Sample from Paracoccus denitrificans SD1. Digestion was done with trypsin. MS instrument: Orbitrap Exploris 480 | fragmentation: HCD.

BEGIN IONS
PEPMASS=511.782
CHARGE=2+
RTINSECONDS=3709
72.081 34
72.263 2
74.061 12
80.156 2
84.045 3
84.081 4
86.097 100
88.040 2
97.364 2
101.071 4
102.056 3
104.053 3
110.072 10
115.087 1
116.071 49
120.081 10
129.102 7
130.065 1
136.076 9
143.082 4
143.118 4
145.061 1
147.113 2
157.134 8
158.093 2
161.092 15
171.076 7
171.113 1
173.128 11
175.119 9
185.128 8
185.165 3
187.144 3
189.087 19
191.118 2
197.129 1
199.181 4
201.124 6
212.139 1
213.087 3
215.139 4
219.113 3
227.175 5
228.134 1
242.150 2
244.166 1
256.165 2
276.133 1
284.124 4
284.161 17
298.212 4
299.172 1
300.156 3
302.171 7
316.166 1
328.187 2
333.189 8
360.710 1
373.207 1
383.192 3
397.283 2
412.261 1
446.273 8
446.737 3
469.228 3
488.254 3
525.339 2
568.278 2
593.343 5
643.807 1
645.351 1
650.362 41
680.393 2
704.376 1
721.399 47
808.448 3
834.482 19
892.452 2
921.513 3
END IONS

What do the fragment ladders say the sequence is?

Since the precursor at m/z 511.782 has charge 2+, its neutral mass is 1021.549 Da.

Reading the y ions from the C-terminus, with water plus a proton (19.018) as the start:
y1 175.119: +156.101 = R
y3 333.189: +158.070 = a gap consistent with A + S, or G + T
y4 446.273: +113.084 = L/I
y5 593.343: +147.070 = F
y6 650.362: +57.019 = G
y7 721.399: +71.037 = A
y8 834.482: +113.083 = L/I
y9 921.513: +87.031 = S
Last y ion to MH+: 101.04 = T

b series, read from the N-terminus, starting from a proton (1.007):
b2 189.087: +188.080 = a gap consistent with G + M, or S + T
b3 302.171: +113.084 = L/I
b4 373.207: +71.036 = A

These steps get as far as TSLAGFL(158.070 Da)R, leaving the gaps open. L is written for L/I.

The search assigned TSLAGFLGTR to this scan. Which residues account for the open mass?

Gap 158.070 -> GT (158.069)
The whole peptide comes to 1021.556 Da, against 1021.549 measured.

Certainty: 99%
Annotated peaks: [(74.061, "a1"), (86.097, "imm(L/I)"), (120.081, "imm(F)"), (143.118, "internal LG-CO"), (157.134, "internal LA-CO"), (158.093, "y1-NH3"), (161.092, "a2"), (171.076, "b2-H2O"), (171.113, "internal LG"), (173.128, "internal SL-CO"), (175.119, "y1"), (185.128, "internal LA"), (189.087, "b2"), (201.124, "internal SL"), (242.150, "internal LAG"), (276.133, "internal AGF"), (284.161, "b3-H2O"), (302.171, "b3"), (316.166, "y3-NH3"), (333.189, "y3"), (373.207, "b4"), (446.273, "y4"), (593.343, "y5"), (650.362, "y6"), (704.376, "y7-NH3"), (721.399, "y7"), (834.482, "y8"), (921.513, "y9")]